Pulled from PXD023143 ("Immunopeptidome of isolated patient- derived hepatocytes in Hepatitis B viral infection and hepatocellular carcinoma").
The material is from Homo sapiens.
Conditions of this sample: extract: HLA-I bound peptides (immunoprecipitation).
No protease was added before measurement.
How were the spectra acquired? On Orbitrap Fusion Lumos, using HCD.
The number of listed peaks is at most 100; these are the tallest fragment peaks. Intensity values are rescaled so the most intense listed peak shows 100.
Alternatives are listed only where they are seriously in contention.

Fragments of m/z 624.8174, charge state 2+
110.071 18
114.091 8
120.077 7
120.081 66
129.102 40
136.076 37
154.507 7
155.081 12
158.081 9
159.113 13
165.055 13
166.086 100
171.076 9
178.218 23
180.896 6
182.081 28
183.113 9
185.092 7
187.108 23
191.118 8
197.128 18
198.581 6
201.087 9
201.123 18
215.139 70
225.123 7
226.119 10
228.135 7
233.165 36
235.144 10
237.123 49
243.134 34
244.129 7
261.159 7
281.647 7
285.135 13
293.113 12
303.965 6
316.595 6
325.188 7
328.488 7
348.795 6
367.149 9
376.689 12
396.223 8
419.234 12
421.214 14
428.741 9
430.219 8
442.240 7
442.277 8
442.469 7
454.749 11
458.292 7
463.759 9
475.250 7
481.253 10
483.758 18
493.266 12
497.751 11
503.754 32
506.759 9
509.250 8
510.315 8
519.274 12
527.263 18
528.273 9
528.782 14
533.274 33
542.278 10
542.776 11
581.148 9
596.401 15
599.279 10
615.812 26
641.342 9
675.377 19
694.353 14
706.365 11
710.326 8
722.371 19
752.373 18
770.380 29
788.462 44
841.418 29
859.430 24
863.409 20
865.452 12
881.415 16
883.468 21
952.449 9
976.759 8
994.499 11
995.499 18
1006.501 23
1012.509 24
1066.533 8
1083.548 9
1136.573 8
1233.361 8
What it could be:
1. ELFHKDIEAF | firm
Calculated monoisotopic mass: 1247.6186 Da
Precursor mass error: +1.3 ppm
Intensity explained: 52%
Bond coverage: 7 of 9
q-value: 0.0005
Species: Homo sapiens
Observed mass: 1247.620 Da
Marked peaks: [(166.086, "y1"), (237.123, "y2"), (722.371, "y6"), (859.430, "y7"), (430.219, "y7^2+"), (1006.501, "y8"), (503.754, "y8^2+"), (243.134, "b2"), (527.263, "b4"), (770.380, "b6"), (883.468, "b7"), (442.240, "b7^2+"), (1012.509, "b8"), (506.759, "b8^2+"), (1083.548, "b9"), (542.278, "b9^2+"), (841.418, "y7-H2O"), (421.214, "y7-H2O^2+"), (225.123, "b2-H2O"), (509.250, "b4-H2O"), (752.373, "b6-H2O"), (376.689, "b6-H2O^2+"), (865.452, "b7-H2O"), (994.499, "b8-H2O"), (497.751, "b8-H2O^2+"), (533.274, "b9-H2O^2+"), (215.139, "a2"), (615.812, "precursor-H2O^2+"), (201.087, "internal-EA"), (233.165, "internal-LF-CO"), (244.129, "internal-KD"), (261.159, "internal-LF"), (285.135, "internal-FH"), (110.071, "H immonium"), (120.081, "F immonium"), (542.776, "b9^2+ isotope")]